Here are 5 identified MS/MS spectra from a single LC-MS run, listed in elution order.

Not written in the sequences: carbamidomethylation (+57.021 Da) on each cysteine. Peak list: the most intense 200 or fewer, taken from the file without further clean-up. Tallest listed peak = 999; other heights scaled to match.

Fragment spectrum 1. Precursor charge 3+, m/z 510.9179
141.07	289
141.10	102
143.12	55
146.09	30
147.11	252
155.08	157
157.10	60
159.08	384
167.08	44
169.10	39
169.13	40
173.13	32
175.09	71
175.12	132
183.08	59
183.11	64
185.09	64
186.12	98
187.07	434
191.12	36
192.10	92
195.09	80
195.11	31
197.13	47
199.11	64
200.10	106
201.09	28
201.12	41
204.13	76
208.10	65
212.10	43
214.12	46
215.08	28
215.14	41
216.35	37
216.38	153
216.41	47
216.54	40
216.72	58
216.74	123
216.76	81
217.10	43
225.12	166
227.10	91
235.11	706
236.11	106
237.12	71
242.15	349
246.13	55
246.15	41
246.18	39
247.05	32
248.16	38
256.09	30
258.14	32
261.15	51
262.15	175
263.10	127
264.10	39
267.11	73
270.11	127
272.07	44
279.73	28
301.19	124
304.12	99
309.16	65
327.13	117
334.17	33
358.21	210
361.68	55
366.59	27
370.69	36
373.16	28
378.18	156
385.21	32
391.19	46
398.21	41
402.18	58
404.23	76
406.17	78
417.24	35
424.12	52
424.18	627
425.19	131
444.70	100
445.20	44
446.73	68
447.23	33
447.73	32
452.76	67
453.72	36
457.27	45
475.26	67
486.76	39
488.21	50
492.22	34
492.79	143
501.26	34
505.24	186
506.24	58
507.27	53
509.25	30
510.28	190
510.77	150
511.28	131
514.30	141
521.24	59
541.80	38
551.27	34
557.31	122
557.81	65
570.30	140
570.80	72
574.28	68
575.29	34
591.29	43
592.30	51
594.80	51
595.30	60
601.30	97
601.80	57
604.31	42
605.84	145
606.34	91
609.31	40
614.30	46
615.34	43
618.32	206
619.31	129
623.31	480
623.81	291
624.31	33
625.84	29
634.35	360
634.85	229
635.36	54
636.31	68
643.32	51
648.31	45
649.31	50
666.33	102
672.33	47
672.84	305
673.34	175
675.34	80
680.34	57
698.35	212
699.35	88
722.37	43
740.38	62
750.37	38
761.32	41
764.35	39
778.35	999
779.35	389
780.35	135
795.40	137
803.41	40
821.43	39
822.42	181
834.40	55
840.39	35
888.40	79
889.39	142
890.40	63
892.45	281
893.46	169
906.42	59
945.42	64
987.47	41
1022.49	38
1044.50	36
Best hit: GEVGSEERLSEGPGK (0.99)
Calculated mass: 1529.7322 Da | Protein match: Secretogranin-1 (CHGB, P23389) | Location: 164-178
Peak identities:
* 147.11 = y1
* 204.13 = y2
* 301.19 = y3
* 358.21 = y4
* 574.28 = y6
* 486.76 = y9++
* 551.27 = y10++
* 594.80 = y11++
* 623.31 = y12++
* 672.84 = y13++
* 187.07 = b2
* 1044.50 = b10
* 186.12 = y2-H2O
* 614.30 = y12-H2O++
* 159.08 = a2
* 258.14 = a3
* 505.24 = precursor-NH3+++
* 575.29 = y6 iso1
* 595.30 = y11++ iso1
* 623.81 = y12++ iso1
* 624.31 = y12++ iso2
* 673.34 = y13++ iso1
Likely interfering peptide: LQCLNESR (2+), giving y1 175.12, b2 242.15, y2 262.15, y3 391.19, b3 402.18, y5 618.32, y6 778.35

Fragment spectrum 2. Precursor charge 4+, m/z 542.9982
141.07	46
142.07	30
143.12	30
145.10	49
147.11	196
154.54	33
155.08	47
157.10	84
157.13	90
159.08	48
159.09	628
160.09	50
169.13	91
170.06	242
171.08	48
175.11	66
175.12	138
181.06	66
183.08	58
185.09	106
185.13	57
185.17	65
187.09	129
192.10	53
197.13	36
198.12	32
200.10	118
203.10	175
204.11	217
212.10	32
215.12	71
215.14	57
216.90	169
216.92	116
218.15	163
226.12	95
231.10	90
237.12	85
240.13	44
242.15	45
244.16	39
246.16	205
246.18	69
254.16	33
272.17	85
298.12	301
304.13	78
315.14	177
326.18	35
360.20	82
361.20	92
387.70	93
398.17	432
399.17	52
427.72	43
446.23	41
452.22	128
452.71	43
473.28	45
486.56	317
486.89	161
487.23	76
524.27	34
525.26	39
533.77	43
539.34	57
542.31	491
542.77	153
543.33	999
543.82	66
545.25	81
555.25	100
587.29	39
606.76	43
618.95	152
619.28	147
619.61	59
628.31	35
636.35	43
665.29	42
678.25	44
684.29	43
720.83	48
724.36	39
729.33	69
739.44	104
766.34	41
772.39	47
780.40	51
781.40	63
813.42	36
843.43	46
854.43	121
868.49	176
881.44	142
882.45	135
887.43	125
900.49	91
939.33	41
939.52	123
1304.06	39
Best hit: WQPQGDPRDADENREEAR (0.90)
Calculated mass: 2167.9631 Da | Protein match: Secretogranin-1 (CHGB, P23389) | Location: 454-471
Peak identities:
* 175.12 = y1
* 246.16 = y2
* 387.70 = y6++
* 452.22 = y7++
* 545.25 = y9++
* 729.33 = y12++
* 486.56 = y12+++
* 618.95 = y16+++
* 315.14 = b2
* 720.83 = y12-NH3++
* 298.12 = b2-NH3
* 398.17 = internal PQGD
* 555.25 = internal PRDAD
* 684.29 = internal PRDADE
* 159.09 = immonium W
* 160.09 = immonium W iso1
* 399.17 = internal PQGD iso1
* 486.89 = y12+++ iso1
* 487.23 = y12+++ iso2
* 619.28 = y16+++ iso1
* 619.61 = y16+++ iso2

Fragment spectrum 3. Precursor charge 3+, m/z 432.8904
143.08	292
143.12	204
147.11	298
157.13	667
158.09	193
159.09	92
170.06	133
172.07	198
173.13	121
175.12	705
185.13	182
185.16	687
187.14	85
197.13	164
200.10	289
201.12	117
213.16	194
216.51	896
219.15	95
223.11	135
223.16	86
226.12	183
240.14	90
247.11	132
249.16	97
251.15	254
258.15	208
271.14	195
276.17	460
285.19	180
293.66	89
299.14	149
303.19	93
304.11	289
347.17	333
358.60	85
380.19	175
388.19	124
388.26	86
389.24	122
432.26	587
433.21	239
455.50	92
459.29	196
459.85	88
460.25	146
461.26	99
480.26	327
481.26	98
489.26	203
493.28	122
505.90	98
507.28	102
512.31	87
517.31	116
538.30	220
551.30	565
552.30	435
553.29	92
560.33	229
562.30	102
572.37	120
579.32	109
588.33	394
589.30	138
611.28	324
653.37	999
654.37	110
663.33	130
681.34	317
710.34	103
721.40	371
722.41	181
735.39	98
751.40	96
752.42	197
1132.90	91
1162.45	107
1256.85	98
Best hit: HLEISQEIGDR (0.90)
Calculated mass: 1295.6470 Da | Protein match: G-protein-signaling modulator 1 (GPSM1, A0A3Q1MKT3) | Location: 384-394
Peak identities:
* 175.12 = y1
* 347.17 = y3
* 460.25 = y4
* 589.30 = y5
* 251.15 = b2
* 380.19 = b3
* 493.28 = b4
* 158.09 = y1-NH3
* 562.30 = b5-H2O
* 223.16 = a2

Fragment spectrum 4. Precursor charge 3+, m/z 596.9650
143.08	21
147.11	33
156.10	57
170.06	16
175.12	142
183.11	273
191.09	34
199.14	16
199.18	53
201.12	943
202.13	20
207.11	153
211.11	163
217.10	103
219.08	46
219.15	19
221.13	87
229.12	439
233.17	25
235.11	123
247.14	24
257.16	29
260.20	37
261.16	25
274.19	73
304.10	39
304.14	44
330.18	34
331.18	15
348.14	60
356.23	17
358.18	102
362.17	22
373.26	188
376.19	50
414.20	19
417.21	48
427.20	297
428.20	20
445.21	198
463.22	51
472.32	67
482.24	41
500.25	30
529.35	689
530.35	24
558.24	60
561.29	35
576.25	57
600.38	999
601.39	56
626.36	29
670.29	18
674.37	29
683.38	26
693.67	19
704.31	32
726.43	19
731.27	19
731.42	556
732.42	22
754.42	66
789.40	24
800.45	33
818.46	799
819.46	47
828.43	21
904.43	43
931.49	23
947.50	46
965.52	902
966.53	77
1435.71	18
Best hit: LRDLQGAMDDLDADLK (0.90)
Calculated mass: 1787.8724 Da | Protein match: Utrophin (UTRN, A0AAA9TJR2) | Location: 2698-2713
Peak identities:
* 147.11 = y1
* 260.20 = y2
* 561.29 = y5
* 674.37 = y6
* 789.40 = y7
* 904.43 = y8
* 626.36 = b5
* 683.38 = b6
* 754.42 = b7
* 726.43 = a7
Likely interfering peptide: EVFSMAGVVVR (2+), giving y1 175.12, b2 229.12, y2 274.19, y3 373.26, b3 376.19, y4 472.32, y5 529.35, y6 600.38, y7 731.42, y8 818.46, y9 965.52

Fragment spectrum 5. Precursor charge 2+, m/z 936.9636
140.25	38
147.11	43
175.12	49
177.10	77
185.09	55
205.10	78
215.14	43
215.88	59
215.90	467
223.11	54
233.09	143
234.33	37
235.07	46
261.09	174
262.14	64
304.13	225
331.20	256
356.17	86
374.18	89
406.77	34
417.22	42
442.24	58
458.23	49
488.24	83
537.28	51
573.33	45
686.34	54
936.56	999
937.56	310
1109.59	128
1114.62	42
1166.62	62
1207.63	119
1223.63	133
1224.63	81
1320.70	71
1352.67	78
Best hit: EMLFEGGPGPWVLEPSK (0.99)
Calculated mass: 1871.9128 Da | Protein match: Nucleoporin 210 (NUP210, F1MPW7) | Location: 663-679
Peak identities:
* 147.11 = y1
* 331.20 = y3
* 573.33 = y5
* 1109.59 = y10
* 1166.62 = y11
* 1223.63 = y12
* 1352.67 = y13
* 261.09 = b2
* 374.18 = b3
* 442.24 = y4-H2O
* 356.17 = b3-H2O
* 233.09 = a2
* 185.09 = internal PS
* 537.28 = internal PGPWV
* 1224.63 = y12 iso1

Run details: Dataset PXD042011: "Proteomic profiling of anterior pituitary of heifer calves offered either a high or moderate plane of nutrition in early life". Sample origin: Bos taurus. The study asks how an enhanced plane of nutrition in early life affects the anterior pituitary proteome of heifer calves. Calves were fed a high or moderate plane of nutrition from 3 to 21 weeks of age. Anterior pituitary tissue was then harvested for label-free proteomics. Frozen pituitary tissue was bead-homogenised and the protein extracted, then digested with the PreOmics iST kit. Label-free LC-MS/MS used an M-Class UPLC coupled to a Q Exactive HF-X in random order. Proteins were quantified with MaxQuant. Sample conditions: material: anterior pituitary; time: 21 weeks of age. The protease here was trypsin. Ion dissociation was performed by HCD.